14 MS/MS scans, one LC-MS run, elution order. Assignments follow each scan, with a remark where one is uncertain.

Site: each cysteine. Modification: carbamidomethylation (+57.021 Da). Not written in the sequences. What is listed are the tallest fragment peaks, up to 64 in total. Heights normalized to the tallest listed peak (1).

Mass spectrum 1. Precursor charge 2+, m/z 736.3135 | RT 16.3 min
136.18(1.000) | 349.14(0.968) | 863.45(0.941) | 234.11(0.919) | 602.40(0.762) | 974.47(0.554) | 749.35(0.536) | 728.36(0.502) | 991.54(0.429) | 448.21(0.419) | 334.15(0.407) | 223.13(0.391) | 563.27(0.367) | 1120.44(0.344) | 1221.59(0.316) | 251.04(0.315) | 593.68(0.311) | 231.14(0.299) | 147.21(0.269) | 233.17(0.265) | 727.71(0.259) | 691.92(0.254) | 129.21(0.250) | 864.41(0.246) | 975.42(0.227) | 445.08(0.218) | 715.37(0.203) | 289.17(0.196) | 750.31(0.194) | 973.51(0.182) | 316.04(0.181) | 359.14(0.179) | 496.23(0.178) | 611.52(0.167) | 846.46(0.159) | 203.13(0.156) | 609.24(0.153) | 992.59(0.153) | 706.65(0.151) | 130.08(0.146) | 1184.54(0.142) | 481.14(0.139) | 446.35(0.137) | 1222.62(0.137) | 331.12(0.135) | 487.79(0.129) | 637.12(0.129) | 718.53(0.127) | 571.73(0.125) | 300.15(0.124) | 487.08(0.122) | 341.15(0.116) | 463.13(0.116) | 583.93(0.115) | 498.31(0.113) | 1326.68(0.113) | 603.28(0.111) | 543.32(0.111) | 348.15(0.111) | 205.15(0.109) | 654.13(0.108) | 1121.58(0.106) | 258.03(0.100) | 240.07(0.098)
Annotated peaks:
- 147.21: y1
- 223.13: a2
- 233.17: b2-H2O
- 234.11: y2
- 251.04: b2
- 331.12: y3-H2O
- 334.15: b3-H2O
- 349.14: y3
- 448.21: y4
- 463.13: b4-H2O
- 481.14: b4
- 496.23: y9++
- 563.27: y5
- 609.24: b5
- 611.52: y11++
- 749.35: y7
- 750.31: y7 M+1
- 863.45: y8
- 864.41: y8 M+1
- 991.54: y9
- 992.59: y9 M+1
- 1120.44: y10
- 1121.58: y10 M+1
- 1221.59: y11
- 1222.62: y11 M+1
Matches:
  YSTEQNGEDVN(deam)SK 0.98
Theoretical neutral mass: 1470.6110 Da
Mass error: +1.0 ppm

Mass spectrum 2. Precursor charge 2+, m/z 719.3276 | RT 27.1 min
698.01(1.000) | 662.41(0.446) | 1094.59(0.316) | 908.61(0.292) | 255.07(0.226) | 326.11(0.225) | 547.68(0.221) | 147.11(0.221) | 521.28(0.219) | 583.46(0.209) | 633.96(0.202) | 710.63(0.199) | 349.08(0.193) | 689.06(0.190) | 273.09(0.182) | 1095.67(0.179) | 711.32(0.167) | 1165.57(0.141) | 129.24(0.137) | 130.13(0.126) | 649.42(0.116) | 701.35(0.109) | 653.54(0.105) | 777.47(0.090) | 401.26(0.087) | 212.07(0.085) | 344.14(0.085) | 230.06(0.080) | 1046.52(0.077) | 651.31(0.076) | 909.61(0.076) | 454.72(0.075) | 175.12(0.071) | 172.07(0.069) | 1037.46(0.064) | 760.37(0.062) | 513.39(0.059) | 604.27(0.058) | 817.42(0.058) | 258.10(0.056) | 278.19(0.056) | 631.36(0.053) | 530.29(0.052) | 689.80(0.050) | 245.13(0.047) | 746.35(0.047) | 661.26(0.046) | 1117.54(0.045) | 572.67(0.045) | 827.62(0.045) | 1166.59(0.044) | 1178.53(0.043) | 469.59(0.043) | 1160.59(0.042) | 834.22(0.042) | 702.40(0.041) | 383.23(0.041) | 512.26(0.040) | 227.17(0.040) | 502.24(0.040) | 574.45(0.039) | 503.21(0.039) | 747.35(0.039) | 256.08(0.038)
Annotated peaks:
- 129.24: y1-H2O
- 147.11: y1
- 172.07: b2
- 245.13: a3
- 255.07: b3-H2O
- 273.09: b3
- 278.19: y2
- 326.11: b4-H2O
- 344.14: b4
- 383.23: b5-H2O
- 401.26: b5
- 502.24: a6
- 512.26: b6-H2O
- 521.28: y5
- 530.29: b6
- 547.68: y10++
- 583.46: y11++
- 631.36: y6-H2O
- 633.96: y12++
- 649.42: y6
- 653.54: y13-H2O++
- 661.26: b7
- 662.41: y13++
- 710.63: parent-H2O++
- 760.37: y7-NH3
- 777.47: y7
- 908.61: y8
- 909.61: y8 M+1
- 1037.46: y9
- 1094.59: y10
- 1095.67: y10 M+1
- 1160.59: b12
- 1165.57: y11
- 1166.59: y11 M+1
Matches:
  (carb)-AGTAGEMQKGDAMK 0.85
Theoretical neutral mass: 1436.6388 Da
Mass error: +1.3 ppm

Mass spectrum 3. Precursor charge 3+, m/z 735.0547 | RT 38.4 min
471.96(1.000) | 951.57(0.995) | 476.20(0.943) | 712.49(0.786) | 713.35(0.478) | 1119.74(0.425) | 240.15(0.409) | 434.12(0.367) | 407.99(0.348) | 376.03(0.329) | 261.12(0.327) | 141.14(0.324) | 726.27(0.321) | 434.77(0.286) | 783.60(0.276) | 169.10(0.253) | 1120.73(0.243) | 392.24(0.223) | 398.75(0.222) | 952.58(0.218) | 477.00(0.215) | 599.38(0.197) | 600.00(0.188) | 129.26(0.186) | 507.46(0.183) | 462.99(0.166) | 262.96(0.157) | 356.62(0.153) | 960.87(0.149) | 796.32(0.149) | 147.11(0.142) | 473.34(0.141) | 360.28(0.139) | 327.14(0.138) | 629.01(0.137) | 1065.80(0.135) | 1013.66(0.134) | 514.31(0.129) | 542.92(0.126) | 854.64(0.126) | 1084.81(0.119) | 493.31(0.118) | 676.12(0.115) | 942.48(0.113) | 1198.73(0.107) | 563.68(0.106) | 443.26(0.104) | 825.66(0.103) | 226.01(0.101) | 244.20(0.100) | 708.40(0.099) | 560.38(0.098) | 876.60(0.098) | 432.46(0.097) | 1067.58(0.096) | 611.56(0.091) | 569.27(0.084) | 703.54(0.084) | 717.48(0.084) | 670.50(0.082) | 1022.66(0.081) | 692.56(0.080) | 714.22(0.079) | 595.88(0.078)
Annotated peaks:
- 129.26: y1-H2O
- 147.11: y1
- 244.20: y2
- 407.99: b7++
- 443.26: b8++
- 471.96: b9++
- 473.34: y5
- 507.46: b10++
- 542.92: b11++
- 560.38: y13++
- 595.88: y14++
- 670.50: b5
- 712.49: y8
- 713.35: y8 M+1
- 783.60: y9
- 854.64: y10
- 942.48: b9
- 951.57: y11
- 952.58: y11 M+1
- 1013.66: b10
- 1022.66: y12
- 1067.58: b11-NH3
- 1084.81: b11
- 1119.74: y13
- 1120.73: y13 M+1
Matches:
  (carb)-KLEQQGSAGAAPAPAAPAASAAPK 0.45

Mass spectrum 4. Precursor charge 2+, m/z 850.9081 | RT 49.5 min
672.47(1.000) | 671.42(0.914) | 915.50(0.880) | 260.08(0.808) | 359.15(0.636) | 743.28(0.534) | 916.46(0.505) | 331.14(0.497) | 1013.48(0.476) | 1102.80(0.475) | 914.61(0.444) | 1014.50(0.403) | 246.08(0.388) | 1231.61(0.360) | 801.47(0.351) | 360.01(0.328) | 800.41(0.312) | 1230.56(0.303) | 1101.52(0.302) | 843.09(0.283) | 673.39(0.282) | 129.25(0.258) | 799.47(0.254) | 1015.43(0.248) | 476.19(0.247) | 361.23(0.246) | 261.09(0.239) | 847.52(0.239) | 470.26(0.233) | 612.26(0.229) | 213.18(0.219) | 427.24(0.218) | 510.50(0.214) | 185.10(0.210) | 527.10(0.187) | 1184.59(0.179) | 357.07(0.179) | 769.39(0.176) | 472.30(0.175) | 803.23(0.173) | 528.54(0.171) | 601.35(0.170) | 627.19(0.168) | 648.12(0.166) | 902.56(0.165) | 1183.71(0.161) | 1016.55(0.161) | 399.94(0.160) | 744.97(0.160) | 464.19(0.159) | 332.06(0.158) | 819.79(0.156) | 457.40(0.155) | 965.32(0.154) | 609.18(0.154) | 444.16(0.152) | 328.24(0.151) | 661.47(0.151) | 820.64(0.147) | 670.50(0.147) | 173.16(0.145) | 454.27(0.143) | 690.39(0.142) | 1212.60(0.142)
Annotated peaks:
- 246.08: y2
- 260.08: b3
- 331.14: a4
- 359.15: b4
- 444.16: a5
- 454.27: b5-H2O
- 472.30: b5
- 476.19: y4
- 601.35: b6
- 672.47: y6
- 673.39: y6 M+1
- 743.28: y7
- 769.39: b8-H2O
- 800.41: y8
- 914.61: y9
- 1013.48: y10
Matches:
  SGDVIESVNGAPVN(deam)DAR 0.90
  SGDVIESVN(deam)GAPVNDAR 0.05
Positional isomers that this scan does not fully resolve.
Theoretical neutral mass: 1699.8013 Da
Mass error: +0.2 ppm

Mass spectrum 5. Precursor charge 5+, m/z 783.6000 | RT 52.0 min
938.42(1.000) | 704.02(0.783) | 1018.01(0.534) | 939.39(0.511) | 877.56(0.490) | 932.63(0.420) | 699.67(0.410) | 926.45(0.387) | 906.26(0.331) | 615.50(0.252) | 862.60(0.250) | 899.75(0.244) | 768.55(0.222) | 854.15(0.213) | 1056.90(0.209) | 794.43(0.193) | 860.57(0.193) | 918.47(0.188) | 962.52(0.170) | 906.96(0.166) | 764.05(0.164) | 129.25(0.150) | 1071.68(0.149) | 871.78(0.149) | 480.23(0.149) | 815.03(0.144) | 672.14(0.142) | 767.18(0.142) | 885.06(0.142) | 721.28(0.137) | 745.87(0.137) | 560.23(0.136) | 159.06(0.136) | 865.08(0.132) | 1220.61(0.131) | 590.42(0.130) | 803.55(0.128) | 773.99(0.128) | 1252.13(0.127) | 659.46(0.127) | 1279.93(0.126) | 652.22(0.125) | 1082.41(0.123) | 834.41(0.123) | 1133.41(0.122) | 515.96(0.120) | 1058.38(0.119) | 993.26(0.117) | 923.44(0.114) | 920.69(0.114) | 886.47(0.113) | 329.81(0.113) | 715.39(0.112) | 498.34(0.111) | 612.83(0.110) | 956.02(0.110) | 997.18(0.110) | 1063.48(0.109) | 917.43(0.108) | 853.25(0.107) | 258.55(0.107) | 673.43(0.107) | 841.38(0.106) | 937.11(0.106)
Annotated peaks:
- 498.34: b5-H2O
- 615.50: y5
- 834.41: y22+++ or a8
- 862.60: b8
- 871.78: y15++
- 906.26: y25+++
- 920.69: y8-H2O
- 938.42: y26+++ or y8
- 1018.01: y29+++
Matches:
  IEGESFQAPAAPSAGTSIAEKEAPNTEYKPLLPNQTR picked at isotope +1 0.55

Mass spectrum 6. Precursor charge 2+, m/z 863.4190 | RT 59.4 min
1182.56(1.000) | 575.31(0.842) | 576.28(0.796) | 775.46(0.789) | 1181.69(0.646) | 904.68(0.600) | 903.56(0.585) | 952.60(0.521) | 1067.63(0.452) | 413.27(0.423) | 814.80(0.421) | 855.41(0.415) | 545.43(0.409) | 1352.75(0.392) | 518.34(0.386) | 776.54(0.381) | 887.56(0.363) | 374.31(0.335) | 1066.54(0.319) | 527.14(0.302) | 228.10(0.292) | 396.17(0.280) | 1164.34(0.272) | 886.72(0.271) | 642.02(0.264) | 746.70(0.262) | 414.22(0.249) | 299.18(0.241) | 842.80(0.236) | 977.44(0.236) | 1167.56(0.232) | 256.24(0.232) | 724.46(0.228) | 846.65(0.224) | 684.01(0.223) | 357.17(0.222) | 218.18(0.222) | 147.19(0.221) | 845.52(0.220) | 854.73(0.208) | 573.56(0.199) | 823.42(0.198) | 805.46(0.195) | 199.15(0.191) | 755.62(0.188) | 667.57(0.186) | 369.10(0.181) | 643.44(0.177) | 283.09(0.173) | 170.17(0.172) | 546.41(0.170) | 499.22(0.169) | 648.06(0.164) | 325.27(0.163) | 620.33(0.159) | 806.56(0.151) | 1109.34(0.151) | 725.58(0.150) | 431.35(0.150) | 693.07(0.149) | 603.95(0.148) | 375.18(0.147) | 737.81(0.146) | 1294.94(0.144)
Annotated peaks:
- 147.19: y1
- 199.15: b2-H2O
- 256.24: b3-H2O
- 299.18: y3-H2O
- 357.17: b4-H2O
- 374.31: y4
- 375.18: b4
- 413.27: y5-H2O
- 431.35: y5
- 518.34: y6
- 545.43: b6
- 546.41: b6 M+1
- 575.31: y7
- 643.44: b7-NH3
- 648.06: y13++
- 667.57: y14-H2O++
- 755.62: y16++
- 775.46: y9
- 776.54: y9 M+1
- 805.46: b8-H2O
- 823.42: b8
- 854.73: parent-H2O++
- 903.56: y10
- 1066.54: y11
- 1181.69: y12
- 1352.75: b14
Matches:
  DTGTGLN(deam)YQSIGSGGGIK 0.75
  DTGTGLNYQ(deam)SIGSGGGIK 0.10
Positional isomers that this scan does not fully resolve.

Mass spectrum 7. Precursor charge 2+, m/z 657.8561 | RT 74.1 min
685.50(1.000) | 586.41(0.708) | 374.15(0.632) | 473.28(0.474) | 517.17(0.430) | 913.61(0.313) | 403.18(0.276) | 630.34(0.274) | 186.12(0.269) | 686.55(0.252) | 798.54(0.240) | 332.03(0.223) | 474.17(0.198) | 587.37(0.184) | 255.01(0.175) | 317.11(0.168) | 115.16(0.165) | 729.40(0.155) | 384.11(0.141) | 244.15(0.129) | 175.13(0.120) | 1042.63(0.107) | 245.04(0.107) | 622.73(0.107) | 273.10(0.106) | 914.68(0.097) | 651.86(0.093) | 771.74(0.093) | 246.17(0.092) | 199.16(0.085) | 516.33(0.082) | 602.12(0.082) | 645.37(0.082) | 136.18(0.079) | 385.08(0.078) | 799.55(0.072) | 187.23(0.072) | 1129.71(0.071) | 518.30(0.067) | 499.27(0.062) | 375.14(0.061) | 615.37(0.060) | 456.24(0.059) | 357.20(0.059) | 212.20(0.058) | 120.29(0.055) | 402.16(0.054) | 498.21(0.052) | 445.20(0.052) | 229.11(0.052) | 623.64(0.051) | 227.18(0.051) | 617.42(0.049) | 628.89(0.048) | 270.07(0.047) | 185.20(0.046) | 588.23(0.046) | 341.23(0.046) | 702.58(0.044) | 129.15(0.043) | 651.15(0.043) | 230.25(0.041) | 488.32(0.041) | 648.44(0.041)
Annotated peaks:
- 115.16: b1
- 175.13: y1
- 186.12: b2
- 229.11: y2-NH3
- 246.17: y2
- 255.01: b3-H2O
- 273.10: b3
- 317.11: y3
- 357.20: y4-NH3
- 374.15: y4
- 375.14: y4 M+1
- 384.11: b4-H2O
- 402.16: b4
- 456.24: y5-NH3
- 473.28: y5
- 474.17: y5 M+1
- 499.27: b5-H2O
- 517.17: b5
- 518.30: b5 M+1
- 586.41: y6
- 587.37: y6 M+1
- 630.34: b6
- 685.50: y7
- 686.55: y7 M+1
- 729.40: b7
- 798.54: y8
- 799.55: y8 M+1
- 913.61: y9
- 914.68: y9 M+1
- 1042.63: y10
- 1129.71: y11
Matches:
  (carb)-AASEDIVIVGAAR 0.90
Theoretical neutral mass: 1313.6939 Da
Mass error: +2.8 ppm

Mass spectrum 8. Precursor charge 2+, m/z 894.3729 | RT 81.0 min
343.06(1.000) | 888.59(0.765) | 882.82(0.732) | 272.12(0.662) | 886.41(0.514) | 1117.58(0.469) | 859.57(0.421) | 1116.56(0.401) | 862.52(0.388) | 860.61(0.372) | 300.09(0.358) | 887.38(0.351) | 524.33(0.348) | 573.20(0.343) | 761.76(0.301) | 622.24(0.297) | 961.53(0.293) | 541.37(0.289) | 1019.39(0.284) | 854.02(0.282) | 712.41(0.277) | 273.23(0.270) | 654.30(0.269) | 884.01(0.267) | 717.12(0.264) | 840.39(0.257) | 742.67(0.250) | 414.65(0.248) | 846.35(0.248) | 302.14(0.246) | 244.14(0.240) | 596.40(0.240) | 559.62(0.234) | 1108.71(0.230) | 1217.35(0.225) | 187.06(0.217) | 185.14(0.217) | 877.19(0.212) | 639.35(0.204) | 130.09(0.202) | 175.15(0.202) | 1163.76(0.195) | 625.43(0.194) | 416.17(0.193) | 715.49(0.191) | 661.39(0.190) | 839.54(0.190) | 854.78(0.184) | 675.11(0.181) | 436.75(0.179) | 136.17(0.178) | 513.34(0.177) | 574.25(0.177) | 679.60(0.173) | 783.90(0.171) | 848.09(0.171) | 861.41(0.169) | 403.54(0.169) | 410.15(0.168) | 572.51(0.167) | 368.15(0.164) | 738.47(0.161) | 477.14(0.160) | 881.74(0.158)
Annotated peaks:
- 136.17: imm. Y
- 175.15: y1
- 244.14: a2
- 272.12: b2
- 343.06: b3
- 524.33: y4
- 573.20: b5
- 622.24: y5-NH3
- 639.35: y5
- 654.30: b6-H2O
- 839.54: y7
- 1116.56: y10
Matches:
  (carb)-DIADDVGGYAEDAYDR 0.80

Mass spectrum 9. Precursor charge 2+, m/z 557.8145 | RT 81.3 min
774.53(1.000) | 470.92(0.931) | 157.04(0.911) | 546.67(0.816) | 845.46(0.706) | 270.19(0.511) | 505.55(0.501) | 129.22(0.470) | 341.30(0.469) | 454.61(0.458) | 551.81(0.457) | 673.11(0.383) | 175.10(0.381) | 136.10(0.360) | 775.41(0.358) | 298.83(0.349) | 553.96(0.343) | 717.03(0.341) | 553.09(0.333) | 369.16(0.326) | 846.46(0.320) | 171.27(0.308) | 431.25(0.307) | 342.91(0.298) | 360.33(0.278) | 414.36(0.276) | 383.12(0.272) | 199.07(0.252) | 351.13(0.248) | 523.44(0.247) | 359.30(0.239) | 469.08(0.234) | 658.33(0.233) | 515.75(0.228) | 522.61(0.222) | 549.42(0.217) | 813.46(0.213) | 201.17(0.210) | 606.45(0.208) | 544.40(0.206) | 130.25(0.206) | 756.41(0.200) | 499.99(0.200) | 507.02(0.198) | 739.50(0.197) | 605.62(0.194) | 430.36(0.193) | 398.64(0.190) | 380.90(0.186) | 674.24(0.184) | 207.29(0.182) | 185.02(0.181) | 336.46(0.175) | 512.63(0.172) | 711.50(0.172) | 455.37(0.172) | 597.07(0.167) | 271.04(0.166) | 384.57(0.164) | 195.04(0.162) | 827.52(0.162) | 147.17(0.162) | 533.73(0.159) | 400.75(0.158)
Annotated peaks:
- 129.22: a1
- 157.04: b1
- 175.10: y1
- 270.19: b2
- 341.30: b3
- 359.30: y3
- 414.36: a4 or y8-H2O++
- 430.36: y4
- 544.40: y5
- 673.11: y6
- 674.24: y6 M+1
- 756.41: b7
- 774.53: y7
- 775.41: y7 M+1
- 845.46: y8
- 846.46: y8 M+1
Matches:
  (carb)-LLATENALAR 0.90
Theoretical neutral mass: 1113.6142 Da
Mass error: +0.2 ppm

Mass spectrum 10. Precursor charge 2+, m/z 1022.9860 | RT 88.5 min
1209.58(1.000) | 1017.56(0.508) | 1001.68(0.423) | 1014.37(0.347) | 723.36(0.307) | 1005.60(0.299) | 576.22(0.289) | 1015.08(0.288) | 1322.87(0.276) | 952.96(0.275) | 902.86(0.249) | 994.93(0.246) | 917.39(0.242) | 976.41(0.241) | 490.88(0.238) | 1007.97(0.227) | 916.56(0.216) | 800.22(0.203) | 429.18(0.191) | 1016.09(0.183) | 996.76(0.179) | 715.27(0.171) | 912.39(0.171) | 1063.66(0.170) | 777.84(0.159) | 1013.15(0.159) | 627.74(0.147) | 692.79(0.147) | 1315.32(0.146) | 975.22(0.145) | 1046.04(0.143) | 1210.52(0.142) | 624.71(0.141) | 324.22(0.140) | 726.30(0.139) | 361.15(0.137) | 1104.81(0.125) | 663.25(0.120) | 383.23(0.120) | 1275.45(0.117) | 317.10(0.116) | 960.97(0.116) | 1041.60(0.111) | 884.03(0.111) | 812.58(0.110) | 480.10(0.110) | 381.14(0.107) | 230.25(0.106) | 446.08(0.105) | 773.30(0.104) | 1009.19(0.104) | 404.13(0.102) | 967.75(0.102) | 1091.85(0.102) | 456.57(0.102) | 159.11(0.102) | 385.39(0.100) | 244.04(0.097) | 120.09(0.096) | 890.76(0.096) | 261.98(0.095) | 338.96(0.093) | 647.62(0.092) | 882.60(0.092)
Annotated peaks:
- 120.09: imm. F
- 261.98: y2
- 429.18: b4-H2O
- 480.10: y4
- 576.22: b5-H2O
- 723.36: b6
- 912.39: y7
- 1014.37: parent-H2O++
- 1041.60: y8
- 1209.58: y10
- 1210.52: y10 M+1
- 1322.87: y11
Matches:
  (carb)-STQSFEIPAEFREFADK 0.75

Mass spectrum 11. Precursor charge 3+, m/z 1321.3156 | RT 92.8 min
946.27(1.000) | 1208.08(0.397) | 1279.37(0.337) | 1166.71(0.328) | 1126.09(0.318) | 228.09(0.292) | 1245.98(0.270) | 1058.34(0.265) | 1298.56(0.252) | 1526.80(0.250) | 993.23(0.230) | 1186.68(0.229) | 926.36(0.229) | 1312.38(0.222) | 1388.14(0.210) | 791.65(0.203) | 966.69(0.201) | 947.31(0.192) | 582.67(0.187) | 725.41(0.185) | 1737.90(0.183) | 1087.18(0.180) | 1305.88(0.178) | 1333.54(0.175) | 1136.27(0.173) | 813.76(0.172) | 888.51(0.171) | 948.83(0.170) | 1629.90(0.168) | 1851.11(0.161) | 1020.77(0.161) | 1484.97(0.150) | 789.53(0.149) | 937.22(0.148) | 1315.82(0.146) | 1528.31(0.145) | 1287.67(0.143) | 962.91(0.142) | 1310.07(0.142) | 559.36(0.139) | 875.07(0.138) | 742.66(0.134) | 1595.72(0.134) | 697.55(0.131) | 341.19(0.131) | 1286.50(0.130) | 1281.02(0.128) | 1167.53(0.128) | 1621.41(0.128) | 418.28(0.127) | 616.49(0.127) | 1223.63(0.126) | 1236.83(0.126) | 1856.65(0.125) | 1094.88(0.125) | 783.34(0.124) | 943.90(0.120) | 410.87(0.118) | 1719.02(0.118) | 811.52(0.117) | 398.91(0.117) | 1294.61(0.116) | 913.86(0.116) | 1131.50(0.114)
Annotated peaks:
- 228.09: b2
- 341.19: b3
- 559.36: a5
- 616.49: y11++
- 888.51: b8
- 946.27: y18++
- 966.69: y8
- 1131.50: y21++
- 1166.71: y22++
- 1528.31: y29-H2O++
- 1621.41: y31-H2O++
- 1629.90: b15
Matches:
  VQLFVDADDADAKQLAEQIPSTTSADHGAPFAEIFSR picked at isotope +1 0.80

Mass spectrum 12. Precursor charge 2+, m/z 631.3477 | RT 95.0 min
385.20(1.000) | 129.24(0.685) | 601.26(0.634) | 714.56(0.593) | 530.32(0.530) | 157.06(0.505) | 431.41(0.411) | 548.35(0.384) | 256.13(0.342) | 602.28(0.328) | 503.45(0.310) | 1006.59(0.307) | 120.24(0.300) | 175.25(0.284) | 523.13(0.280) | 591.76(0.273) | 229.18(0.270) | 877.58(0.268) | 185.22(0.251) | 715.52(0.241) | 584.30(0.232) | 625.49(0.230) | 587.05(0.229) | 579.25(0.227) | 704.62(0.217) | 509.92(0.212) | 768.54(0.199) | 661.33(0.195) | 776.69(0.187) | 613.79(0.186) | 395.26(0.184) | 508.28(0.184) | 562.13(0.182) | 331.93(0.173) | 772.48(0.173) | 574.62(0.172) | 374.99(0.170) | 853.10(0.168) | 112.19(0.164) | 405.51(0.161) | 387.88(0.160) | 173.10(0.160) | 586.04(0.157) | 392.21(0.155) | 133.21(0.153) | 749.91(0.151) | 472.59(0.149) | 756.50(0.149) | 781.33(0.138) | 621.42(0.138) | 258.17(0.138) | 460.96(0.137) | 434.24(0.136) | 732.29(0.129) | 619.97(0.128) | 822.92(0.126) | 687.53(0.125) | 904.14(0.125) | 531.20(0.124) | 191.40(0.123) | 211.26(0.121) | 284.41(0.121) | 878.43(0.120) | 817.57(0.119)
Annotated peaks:
- 129.24: a1
- 157.06: b1
- 175.25: y1
- 256.13: b2
- 385.20: b3
- 431.41: y3
- 530.32: y4
- 531.20: y4 M+1
- 548.35: b4
- 601.26: y5
- 602.28: y5 M+1
- 661.33: b5
- 714.56: y6
- 715.52: y6 M+1
- 732.29: b6
- 877.58: y7
- 878.43: y7 M+1
- 1006.59: y8
Matches:
  (carb)-IVEYLAVQQR 0.90
Theoretical neutral mass: 1260.6826 Da
Mass error: -1.4 ppm

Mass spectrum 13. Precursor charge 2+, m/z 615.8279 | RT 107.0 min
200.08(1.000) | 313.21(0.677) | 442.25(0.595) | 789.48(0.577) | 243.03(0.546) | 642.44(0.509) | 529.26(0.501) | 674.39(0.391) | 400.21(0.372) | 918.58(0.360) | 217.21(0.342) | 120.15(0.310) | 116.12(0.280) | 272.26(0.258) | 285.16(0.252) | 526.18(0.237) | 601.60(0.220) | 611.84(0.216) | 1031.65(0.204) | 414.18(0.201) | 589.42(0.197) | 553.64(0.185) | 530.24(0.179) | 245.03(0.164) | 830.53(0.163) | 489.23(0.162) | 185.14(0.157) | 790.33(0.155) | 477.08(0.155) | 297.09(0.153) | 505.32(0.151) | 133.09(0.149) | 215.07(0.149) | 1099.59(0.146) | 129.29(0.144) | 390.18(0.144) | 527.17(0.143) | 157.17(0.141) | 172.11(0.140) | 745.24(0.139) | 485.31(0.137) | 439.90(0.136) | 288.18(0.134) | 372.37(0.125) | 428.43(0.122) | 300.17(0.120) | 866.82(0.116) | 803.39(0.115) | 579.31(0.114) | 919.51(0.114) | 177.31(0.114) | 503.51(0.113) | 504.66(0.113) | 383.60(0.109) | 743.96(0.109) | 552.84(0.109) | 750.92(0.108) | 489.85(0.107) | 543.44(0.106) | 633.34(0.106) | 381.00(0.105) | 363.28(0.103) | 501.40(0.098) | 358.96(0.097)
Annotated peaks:
- 116.12: y1
- 120.15: imm. F
- 172.11: a2
- 200.08: b2
- 272.26: y2
- 285.16: a3
- 313.21: b3
- 400.21: y3
- 442.25: b4
- 529.26: y4
- 530.24: y4 M+1
- 589.42: b5
- 642.44: y5
- 789.48: y6
- 790.33: y6 M+1
- 918.58: y7
- 919.51: y7 M+1
- 1031.65: y8
Matches:
  (carb)-GVLEFLEQRP 0.90
Theoretical neutral mass: 1229.6404 Da
Mass error: +0.7 ppm

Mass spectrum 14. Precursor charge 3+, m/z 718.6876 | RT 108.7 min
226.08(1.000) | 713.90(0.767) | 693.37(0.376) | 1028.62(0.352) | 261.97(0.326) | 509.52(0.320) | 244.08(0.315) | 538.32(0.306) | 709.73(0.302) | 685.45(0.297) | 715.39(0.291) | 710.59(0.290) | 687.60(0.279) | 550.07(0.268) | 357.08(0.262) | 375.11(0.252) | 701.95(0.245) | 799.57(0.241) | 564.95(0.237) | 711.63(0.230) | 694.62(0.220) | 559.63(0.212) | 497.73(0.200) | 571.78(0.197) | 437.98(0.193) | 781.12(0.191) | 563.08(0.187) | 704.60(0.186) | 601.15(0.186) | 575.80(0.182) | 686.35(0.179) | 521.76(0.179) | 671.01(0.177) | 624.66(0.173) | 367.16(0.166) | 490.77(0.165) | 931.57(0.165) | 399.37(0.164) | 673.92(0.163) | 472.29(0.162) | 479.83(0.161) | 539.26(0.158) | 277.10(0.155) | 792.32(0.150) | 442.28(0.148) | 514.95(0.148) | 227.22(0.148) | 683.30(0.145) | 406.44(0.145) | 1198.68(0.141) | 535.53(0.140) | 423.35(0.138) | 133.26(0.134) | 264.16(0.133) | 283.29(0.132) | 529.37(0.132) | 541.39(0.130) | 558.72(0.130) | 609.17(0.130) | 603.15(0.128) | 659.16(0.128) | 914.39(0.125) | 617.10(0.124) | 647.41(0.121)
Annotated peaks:
- 226.08: b2-H2O
- 244.08: b2
- 261.97: y2
- 357.08: b3
- 375.11: y3
- 538.32: y4
- 685.45: y5
- 1028.62: y8
- 1198.68: y10
Matches:
  (carb)-SILQGDGNQAVDDLFYLSR 0.90
Theoretical neutral mass: 2153.0389 Da
Mass error: +1.0 ppm

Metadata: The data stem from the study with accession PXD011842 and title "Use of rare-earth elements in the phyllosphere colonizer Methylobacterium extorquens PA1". The analysed material came from Methylorubrum extorquens PA1. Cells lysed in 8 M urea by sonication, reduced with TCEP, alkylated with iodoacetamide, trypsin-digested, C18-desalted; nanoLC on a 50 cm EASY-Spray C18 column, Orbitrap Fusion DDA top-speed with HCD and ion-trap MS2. Recorded for this sample: strain: PA1; material: bacterial cells; setting: in planta (Arabidopsis thaliana phyllosphere). Proteins were proteolysed with trypsin. Instrument used: Orbitrap Fusion. Fragmentation used: HCD. Fragments were measured at unit resolution, so match them within 0.5 m/z.